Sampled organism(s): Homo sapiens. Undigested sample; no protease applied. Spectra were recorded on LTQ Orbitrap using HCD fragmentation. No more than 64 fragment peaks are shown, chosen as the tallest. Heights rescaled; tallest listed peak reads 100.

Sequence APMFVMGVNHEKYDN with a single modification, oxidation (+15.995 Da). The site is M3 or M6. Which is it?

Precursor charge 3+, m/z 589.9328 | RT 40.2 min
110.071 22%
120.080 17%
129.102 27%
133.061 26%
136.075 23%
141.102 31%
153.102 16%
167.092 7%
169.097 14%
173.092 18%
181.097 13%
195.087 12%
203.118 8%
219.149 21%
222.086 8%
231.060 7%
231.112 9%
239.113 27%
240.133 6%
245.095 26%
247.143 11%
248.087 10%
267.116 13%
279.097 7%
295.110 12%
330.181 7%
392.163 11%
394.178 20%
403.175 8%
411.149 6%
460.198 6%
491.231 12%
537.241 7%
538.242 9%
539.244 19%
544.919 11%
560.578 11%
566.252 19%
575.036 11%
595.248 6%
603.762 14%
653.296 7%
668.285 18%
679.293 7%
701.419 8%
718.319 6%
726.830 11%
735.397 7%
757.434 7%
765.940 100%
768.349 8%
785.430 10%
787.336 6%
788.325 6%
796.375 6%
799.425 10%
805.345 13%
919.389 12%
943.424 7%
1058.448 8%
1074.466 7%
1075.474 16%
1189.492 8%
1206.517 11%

The site turns out to be M3: APM[Oxidation]FVMGVNHEKYDN. M3, not M6, is consistent with y10^2 at 603.762, y12^2 at 726.830 and y10 at 1206.517.

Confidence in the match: 99%
Annotated peaks: 110.071 is H immonium, 120.080 is F immonium, 133.061 is y1, 136.075 is Y immonium, 141.102 is a2, 169.097 is b2, 219.149 is int(FV-CO), 231.060 is y2-NH3, 245.095 is int(PM[Oxidation]), 247.143 is int(FV), 248.087 is y2, 267.116 is int(M[Oxidation]F-CO), 279.097 is int(YD), 295.110 is int(M[Oxidation]F), 392.163 is int(PM[Oxidation]F), 394.178 is int(M[Oxidation]FV), 403.175 is y6^2, 411.149 is y3, 460.198 is y7^2, 491.231 is int(PM[Oxidation]FV), 538.242 is y9^2, 539.244 is y4, 566.252 is y14^3, 595.248 is y10-NH3^2, 603.762 is y10^2, 653.296 is y11^2, 668.285 is y5, 679.293 is int(PM[Oxidation]FVMG), 718.319 is y12-NH3^2, 726.830 is y12^2, 787.336 is y6-H2O, 788.325 is y6-NH3, 805.345 is y6, 919.389 is y7, 1058.448 is y9-NH3, 1075.474 is y9, 1189.492 is y10-NH3, 1206.517 is y10